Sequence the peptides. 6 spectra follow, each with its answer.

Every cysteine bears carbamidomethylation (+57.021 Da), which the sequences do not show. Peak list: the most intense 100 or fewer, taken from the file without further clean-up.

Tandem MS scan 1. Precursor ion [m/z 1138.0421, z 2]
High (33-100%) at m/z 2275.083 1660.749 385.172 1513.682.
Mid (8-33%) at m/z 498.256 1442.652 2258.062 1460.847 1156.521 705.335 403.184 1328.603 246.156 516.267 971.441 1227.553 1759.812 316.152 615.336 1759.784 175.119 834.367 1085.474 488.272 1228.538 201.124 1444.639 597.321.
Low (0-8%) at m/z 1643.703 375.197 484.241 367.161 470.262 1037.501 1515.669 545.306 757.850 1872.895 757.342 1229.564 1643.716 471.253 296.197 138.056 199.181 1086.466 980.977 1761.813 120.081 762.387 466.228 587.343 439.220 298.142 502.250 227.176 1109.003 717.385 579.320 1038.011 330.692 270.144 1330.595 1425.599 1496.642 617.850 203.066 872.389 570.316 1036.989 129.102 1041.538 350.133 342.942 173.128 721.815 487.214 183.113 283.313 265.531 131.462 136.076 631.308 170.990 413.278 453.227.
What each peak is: y1 at 175.119; y2 at 246.156; y3 at 375.197; y5 at 545.306; y6 at 705.335; y7 at 834.367; y8 at 971.441; y9 at 1085.474; y10 at 1156.521; y11 at 1227.553; y12 at 1328.603; y13 at 1442.652; y13++ at 721.815; y14 at 1513.682; y14++ at 757.342; y15 at 1660.749; y16 at 1759.812; y17 at 1872.895; b2 at 203.066; b3 at 316.152; b4 at 403.184; b5 at 516.267; b6 at 615.336; y4-NH3 at 471.253; y13-NH3 at 1425.599; y14-NH3 at 1496.642; y15-NH3 at 1643.716; b3-H2O at 298.142; b4-H2O at 385.172; b5-H2O at 498.256; b6-H2O at 597.321; a5 at 488.272; a6 at 587.343; prec at 2275.083; int. LS-CO at 173.128; int. LS-H2O at 183.113; int. LS at 201.124; int. LSLV at 413.278; imm(F) at 120.081; y14++ M+1 at 757.850
Peptide call: SDLSLVFANTAANHECGLEAR (confidence 99%)

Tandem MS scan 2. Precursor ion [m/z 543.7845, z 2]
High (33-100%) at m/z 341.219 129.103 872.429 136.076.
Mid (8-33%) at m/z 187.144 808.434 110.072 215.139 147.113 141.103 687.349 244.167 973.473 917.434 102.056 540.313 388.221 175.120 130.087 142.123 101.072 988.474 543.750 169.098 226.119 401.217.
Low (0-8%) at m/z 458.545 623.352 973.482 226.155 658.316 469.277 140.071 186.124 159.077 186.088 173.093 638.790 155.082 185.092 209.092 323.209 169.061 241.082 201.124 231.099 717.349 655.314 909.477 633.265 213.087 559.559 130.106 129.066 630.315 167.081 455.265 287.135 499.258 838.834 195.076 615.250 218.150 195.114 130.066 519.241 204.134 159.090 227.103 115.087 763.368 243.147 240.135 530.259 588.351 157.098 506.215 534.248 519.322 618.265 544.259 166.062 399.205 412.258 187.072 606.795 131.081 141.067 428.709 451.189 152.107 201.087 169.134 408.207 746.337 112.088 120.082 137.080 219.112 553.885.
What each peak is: y1 at 147.113; y2 at 244.167; y3 at 341.219; y4 at 412.258; y5 at 469.277; y6 at 540.313; y7 at 687.349; y8++ at 408.207; y9 at 872.429; y10 at 973.473; b2 at 215.139; y1-H2O at 129.103; y1-NH3 at 130.087; y2-H2O at 226.155; y3-H2O at 323.209; y7-CH4SO at 623.352; y9-CH4SO at 808.434; y10-CH4SO at 909.477; a2 at 187.144; int. GAP at 226.119; int. TGQ at 287.135; imm(Q) at 101.072; y1-H2O M+1 at 130.106
Peptide call: ITGQM[+15.9949]AGAPPK (confidence 99%)

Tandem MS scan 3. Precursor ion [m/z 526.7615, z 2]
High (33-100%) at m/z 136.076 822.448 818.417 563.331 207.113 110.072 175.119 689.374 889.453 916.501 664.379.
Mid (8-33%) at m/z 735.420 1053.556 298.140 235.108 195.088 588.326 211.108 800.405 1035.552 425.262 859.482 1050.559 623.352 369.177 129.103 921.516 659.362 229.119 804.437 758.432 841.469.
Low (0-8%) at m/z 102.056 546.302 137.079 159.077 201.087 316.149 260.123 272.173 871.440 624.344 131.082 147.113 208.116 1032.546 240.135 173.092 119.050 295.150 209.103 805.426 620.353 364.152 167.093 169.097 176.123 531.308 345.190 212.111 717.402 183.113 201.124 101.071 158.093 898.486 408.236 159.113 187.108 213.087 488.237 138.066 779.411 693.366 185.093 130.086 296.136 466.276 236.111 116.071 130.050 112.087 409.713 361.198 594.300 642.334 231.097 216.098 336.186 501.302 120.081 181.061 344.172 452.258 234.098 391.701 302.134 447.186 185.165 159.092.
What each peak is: y1 at 175.119; y3 at 425.262; y4 at 588.326; y5 at 689.374; y5++ at 345.190; y6 at 818.417; y6++ at 409.713; y7 at 889.453; b2 at 235.108; b3 at 364.152; y1-NH3 at 158.093; y2-NH3 at 295.150; y3-NH3 at 408.236; y5-H2O++ at 336.186; y6-H2O at 800.405; y7-H2O at 871.440; b4-H2O at 447.186; a2 at 207.113; int. AE-CO at 173.092; int. AE at 201.087; int. ET-H2O at 213.087; int. ET at 231.097; int. AET at 302.134; imm(E) at 102.056; imm(H) at 110.072; imm(R-NH3) at 112.087; imm(Y) at 136.076; imm(Y) M+1 at 137.079; y1 M+1 at 176.123; a2 M+1 at 208.116; b2 M+1 at 236.111
Peptide call: YAETYLHR (confidence 99%)

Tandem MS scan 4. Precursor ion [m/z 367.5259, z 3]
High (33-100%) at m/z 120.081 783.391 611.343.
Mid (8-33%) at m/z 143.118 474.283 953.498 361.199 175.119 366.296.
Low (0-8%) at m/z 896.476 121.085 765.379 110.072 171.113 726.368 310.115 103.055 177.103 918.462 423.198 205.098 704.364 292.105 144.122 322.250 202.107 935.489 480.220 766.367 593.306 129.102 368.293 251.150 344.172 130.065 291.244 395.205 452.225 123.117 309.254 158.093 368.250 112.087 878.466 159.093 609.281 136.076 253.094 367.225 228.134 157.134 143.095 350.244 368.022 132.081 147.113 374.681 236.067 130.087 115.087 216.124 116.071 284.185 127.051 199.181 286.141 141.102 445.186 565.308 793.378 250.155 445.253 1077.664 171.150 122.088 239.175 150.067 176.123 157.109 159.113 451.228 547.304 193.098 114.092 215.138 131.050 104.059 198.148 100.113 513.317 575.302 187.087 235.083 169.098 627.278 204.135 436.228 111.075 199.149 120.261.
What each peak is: y1 at 175.119; y2 at 361.199; y3 at 474.283; y4 at 611.343; y5 at 726.368; y6 at 783.391; y7 at 896.476; y8 at 953.498; b2 at 205.098; y1-H2O at 157.109; y1-NH3 at 158.093; y2-NH3 at 344.172; y6-H2O at 765.379; y6-NH3 at 766.367; y7-H2O at 878.466; y8-H2O at 935.489; b2-H2O at 187.087; b6-H2O at 609.281; a2 at 177.103; int. GI-CO at 143.118; int. GI at 171.113; int. GIG at 228.134; int. HL at 251.150; int. DH at 253.094; int. IGD at 286.141; int. GDH at 310.115; int. IGDH at 423.198; imm(H) at 110.072; imm(R-NH3) at 112.087; imm(F) at 120.081; imm(W) at 159.093; imm(H) M+1 at 111.075; imm(F) M+1 at 121.085; imm(F) M+2 at 122.088; int. GI-CO M+1 at 144.122; y1 M+1 at 176.123
Peptide call: FGIGDHLWR (confidence 99%)

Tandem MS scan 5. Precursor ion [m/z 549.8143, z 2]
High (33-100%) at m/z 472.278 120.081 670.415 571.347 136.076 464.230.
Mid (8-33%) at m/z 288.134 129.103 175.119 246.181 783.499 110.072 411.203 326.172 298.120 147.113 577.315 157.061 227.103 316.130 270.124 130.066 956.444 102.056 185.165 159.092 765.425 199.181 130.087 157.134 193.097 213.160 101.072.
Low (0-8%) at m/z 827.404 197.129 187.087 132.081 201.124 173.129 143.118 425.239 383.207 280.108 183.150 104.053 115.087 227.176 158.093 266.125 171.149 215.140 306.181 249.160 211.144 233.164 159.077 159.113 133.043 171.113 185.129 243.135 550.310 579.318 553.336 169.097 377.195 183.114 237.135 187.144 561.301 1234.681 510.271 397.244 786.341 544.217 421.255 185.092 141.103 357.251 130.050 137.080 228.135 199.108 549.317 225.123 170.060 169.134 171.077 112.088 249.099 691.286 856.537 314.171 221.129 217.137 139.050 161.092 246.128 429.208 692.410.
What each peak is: y1 at 147.113; y2 at 246.181; y4 at 472.278; y5 at 571.347; y6 at 670.415; y7 at 783.499; b2 at 316.130; y1-H2O at 129.103; y1-NH3 at 130.087; y5-H2O at 553.336; b2-H2O at 298.120; b3-H2O at 411.203; b4-H2O at 510.271; a1 at 102.056; a2 at 288.134; int. VPE at 326.172; int. VVPE at 425.239; imm(W) at 159.092
Peptide call: EWIVVPEVK (confidence 99%)

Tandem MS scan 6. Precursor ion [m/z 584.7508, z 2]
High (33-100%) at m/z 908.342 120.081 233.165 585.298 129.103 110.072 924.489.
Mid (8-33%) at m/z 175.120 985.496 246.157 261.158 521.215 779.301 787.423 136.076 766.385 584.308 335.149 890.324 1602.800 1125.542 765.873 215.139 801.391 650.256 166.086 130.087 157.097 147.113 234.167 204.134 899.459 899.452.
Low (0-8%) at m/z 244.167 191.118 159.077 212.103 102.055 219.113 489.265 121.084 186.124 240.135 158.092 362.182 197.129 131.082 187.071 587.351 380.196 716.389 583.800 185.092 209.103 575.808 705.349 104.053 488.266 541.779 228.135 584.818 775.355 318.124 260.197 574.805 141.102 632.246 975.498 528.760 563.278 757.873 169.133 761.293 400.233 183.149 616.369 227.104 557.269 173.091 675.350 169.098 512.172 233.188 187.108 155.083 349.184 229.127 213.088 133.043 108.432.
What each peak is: y1 at 175.120; y2 at 335.149; y4 at 521.215; y5 at 650.256; y6 at 779.301; y7 at 908.342; b2 at 261.158; y1-NH3 at 158.092; y2-NH3 at 318.124; y5-H2O at 632.246; y6-H2O at 761.293; y7-H2O at 890.324; a2 at 233.165; int. EG-CO at 159.077; int. EG at 187.071; imm(E) at 102.055; imm(F) at 120.081; imm(C(cam)) at 133.043; imm(F) M+1 at 121.084; a2 M+1 at 234.167
Peptide call: FIEEEGECR (confidence 99%)

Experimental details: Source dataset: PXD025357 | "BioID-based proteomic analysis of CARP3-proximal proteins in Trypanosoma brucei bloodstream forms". Material from Trypanosoma brucei was analysed. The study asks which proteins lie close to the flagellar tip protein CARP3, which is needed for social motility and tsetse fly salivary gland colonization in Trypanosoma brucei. The protease here was trypsin. Instrument used: Q Exactive. Fragment peaks have been charge-reduced to 1+ wherever their charge could be determined.